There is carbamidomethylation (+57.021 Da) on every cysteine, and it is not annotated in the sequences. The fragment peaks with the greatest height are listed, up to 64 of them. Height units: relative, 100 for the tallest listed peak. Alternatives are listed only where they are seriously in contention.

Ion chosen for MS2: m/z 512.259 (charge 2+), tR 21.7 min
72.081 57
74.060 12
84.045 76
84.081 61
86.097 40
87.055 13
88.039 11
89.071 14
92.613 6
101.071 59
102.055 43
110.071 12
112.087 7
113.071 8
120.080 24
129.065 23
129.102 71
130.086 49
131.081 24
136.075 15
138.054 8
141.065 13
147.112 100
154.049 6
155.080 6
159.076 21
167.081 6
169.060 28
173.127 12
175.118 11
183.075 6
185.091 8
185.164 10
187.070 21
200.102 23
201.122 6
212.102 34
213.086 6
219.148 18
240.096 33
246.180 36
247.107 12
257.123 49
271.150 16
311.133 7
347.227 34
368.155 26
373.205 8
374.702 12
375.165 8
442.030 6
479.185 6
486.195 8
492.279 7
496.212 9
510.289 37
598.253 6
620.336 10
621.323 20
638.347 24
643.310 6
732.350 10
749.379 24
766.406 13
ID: EGAQQYTVK, probability 0.99
Molecular formula: C44H70N12O16; Intensity explained: 72%; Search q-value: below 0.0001; Observed mass: 1022.503 Da; Order not fixed by the main ion series: E1-G2
Ion assignments:
mz,ion
72.08,Imm-V
74.06,Imm-T
84.05,Imm-E-H2O
84.08,Imm-K-NH3
101.07,Imm-Q
102.06,a1
129.07,internal GA
129.10,y1-H2O
130.09,y1-NH3
136.08,Imm-Y
147.11,y1
159.08,a2
169.06,b2-H2O
173.13,internal TV-CO
187.07,b2
200.10,internal AQ
201.12,internal TV
240.10,b3-H2O
246.18,y2
257.12,internal QQ
347.23,y3
368.16,b4-H2O
374.70,y6-H2O++
492.28,y4-H2O
496.21,b5-H2O
510.29,y4
620.34,y5-H2O
621.32,y5-NH3
638.35,y5
749.38,y6-NH3
766.41,y6

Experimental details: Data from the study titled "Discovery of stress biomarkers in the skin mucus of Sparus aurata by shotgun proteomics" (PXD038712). Species: Sparus aurata. Sample details: material: skin mucus; treatment: hypoxia. The digesting enzyme was trypsin. The mass spectrometer was Q Exactive.